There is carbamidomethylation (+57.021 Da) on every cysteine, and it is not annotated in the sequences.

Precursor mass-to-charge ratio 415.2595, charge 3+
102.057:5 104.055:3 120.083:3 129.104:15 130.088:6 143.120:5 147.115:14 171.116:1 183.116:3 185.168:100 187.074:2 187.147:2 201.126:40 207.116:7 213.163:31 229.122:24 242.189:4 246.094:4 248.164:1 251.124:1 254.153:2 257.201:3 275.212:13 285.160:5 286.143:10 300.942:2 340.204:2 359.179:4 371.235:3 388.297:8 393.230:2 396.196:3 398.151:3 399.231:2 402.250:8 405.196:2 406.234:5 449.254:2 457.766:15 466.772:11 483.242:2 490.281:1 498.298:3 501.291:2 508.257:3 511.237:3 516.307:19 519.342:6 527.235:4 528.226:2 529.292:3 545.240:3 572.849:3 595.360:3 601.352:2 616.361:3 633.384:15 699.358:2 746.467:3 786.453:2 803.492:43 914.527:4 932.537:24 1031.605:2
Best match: VIVEGINMIKK
Probability: 99%
PTMs: none | Molecular formula: C56H102N14O15S | Monoisotopic mass: 1242.7370 Da | Mass error: +15.8 ppm | Explained intensity: 86% | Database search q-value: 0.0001 | Neutral mass: 1242.757 Da | Residues whose order the peaks leave open: none
Ions assigned: y1+ at 147.12, y2+ at 275.21, y3+ at 388.30, y4+ at 519.34, y5+ at 633.38, y6+ at 746.47, y7+ at 803.49, y7++ at 402.25, y8+ at 932.54, y8++ at 466.77, y9+ at 1031.61, y9++ at 516.31, y10++ at 572.85, b2+ at 213.16, b5+ at 498.30, y1-H2O+ at 129.10, y1-NH3+ at 130.09, y2-H2O+ at 257.20, y5-NH3+ at 616.36, y8-H2O+ at 914.53, y8-H2O++ at 457.77, a2+ at 185.17, int GI-CO at 143.12, int GI at 171.12, int EG at 187.07, int VE-CO at 201.13, int VE at 229.12, int IK at 242.19, int NM at 246.09, int GIN at 285.16, int VEG at 286.14, int INM at 359.18, int IVEG at 399.23, imm E at 102.06, imm M at 104.06

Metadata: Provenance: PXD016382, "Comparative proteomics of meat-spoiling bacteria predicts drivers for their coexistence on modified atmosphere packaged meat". The protein sample was treated with trypsin for digestion. Spectra from Q Exactive HF-X, fragmentation method HCD.